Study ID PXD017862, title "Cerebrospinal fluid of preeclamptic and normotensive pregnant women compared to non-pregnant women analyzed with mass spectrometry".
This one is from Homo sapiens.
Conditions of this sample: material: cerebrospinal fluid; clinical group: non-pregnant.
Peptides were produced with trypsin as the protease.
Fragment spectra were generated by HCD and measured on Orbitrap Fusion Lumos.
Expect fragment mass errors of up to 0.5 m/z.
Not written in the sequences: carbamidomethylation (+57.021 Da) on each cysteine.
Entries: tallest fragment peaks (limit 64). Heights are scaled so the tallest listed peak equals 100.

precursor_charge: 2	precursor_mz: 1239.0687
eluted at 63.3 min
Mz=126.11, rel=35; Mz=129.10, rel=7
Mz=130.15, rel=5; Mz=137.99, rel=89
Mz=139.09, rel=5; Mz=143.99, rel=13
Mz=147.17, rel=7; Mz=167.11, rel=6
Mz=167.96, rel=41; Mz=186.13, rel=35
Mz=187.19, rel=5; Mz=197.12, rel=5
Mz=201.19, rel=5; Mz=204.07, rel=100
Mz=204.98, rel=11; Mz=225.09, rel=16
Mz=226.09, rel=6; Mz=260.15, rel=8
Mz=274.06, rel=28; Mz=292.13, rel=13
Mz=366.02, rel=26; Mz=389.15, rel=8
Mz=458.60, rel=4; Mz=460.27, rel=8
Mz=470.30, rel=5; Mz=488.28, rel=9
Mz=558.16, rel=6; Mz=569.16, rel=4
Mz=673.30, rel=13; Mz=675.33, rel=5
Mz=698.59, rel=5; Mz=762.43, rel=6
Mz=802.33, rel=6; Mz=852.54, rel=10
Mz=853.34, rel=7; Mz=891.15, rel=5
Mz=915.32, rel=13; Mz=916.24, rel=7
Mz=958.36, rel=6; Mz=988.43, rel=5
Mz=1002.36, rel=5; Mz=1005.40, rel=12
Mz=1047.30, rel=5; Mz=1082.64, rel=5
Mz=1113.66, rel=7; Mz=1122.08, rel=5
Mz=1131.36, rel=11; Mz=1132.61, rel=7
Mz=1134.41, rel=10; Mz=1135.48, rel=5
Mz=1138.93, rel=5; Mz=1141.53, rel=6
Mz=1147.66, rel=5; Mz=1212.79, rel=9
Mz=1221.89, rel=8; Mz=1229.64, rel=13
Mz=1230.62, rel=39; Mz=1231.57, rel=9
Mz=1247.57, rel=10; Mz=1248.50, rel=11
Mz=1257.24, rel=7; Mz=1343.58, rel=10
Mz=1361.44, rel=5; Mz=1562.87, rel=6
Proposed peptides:
1. HSGFEDELSEVLENQ(+0.98)SSQAELK | probable
2. HSGFEDELSEVLEN(+0.98)QSSQAELK | unlikely
These differ only in where the modification sits.
Mass error: -0.5 ppm; Intensity explained: 23%; Bonds covered: 16 of 21; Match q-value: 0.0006
Assigned peaks (first sequence): 129.10: y(1)-H2O; 147.17: y(1); 197.12: a(2); 225.09: b(2); 260.15: y(2); 389.15: y(3); 460.27: y(4); 558.16: b(5); 673.30: b(6); 675.33: y(6); 762.43: y(7); 802.33: b(7); 915.32: b(8); 916.24: b(8) isotope; 988.43: y(9)-NH3; 1002.36: b(9); 1005.40: y(9); 1131.36: b(10); 1134.41: y(10); 1135.48: y(10) isotope; 1247.57: y(11); 1343.58: b(12)